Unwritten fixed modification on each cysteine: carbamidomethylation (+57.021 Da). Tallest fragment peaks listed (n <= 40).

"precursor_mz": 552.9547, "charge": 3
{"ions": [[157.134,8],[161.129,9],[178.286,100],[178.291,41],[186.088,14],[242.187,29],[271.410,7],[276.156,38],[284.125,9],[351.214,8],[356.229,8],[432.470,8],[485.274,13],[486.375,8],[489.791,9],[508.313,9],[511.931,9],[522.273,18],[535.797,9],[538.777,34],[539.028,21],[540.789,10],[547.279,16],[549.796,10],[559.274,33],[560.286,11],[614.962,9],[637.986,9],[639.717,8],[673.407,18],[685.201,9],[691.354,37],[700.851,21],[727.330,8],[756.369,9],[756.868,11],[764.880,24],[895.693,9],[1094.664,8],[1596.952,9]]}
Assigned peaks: none made
Peptide: unassigned
Measured neutral mass: 1655.842 Da

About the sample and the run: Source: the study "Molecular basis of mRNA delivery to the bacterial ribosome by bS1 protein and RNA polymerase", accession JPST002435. Sample organism: Escherichia coli. The sample: fraction: peptide SEC fraction 10. Digestion: trypsin. Spectra from Orbitrap Fusion Lumos, fragmentation method HCD.